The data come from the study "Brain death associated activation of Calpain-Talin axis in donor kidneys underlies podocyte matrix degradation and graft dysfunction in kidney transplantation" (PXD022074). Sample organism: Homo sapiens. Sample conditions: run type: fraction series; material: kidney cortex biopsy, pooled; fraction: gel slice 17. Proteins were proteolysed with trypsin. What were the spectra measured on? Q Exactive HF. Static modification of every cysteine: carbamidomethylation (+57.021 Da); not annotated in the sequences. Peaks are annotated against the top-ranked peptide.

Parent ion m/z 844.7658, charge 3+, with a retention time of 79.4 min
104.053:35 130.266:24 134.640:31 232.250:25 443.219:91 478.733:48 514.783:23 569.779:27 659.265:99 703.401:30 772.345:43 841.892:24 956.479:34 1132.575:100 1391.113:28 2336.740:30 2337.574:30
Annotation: {"Imm-M": 104.053, "b5": 659.265, "y6": 703.401, "b6": 772.345, "b8": 956.479, "y11": 1132.575}
Peptide candidates:
#1 [Delta:H(2)C(2)]-ICNNMLLAISMIGTAEAMNLGIR (confidence 35%)
Precursor neutral mass: 2531.276 Da